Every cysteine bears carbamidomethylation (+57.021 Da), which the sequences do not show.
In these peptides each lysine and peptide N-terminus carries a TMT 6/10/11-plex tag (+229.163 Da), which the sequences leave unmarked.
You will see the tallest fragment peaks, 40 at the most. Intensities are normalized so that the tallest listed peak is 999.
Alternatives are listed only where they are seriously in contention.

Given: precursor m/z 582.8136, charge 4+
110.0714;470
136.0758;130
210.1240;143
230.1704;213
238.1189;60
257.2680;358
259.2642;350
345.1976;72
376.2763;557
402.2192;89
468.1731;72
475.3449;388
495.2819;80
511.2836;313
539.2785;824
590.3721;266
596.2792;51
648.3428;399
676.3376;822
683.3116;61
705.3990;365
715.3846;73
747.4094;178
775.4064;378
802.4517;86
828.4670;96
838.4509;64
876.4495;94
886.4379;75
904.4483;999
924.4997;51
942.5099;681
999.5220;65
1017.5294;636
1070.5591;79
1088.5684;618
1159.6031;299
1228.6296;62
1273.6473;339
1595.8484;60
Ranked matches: {"DGHHVELAANIGT[Dehydrated]PDDVK": 0.85, "other": 0.15}
Mods: dehydration on T13
Chemical formula: C96[13C]8H164N26[15N]2O32
Calculated monoisotopic mass: 2327.2276 Da
Precursor mass error: -1.0 ppm
Backbone bonds with an ion: 16 of 17
Protein: Phosphoenolpyruvate-protein phosphotransferase (ptsI, P08838)
Residues: 265-282
Taxon: Bacillus subtilis
Measured neutral mass: 2327.225 Da
Stretches of unproven order: G12-T13
Labelled peaks:
- y1, 376.2763
- y2, 475.3449
- y3, 590.3721
- y4, 705.3990
- y5, 802.4517
- y7, 942.5099
- b1, 345.1976
- b2, 402.2192
- b3, 539.2785
- b4, 676.3376
- b5, 775.4064
- b6, 904.4483
- b7, 1017.5294
- b8, 1088.5684
- b9, 1159.6031
- b10, 1273.6473
- y7-18, 924.4997
- b6-18, 886.4379
- b7-18, 999.5220
- b8-18, 1070.5591
- a3, 511.2836
- a4, 648.3428
- a5, 747.4094
- a6, 876.4495
- internal GT[Dehydrated]P, 238.1189
- immonium H, 110.0714
- tag ion, 230.1704

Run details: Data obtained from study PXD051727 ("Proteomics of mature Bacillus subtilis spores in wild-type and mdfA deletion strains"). The specimen is from Bacillus subtilis PY79. Enzyme used for proteolysis: trypsin. Spectrometer: Orbitrap Fusion.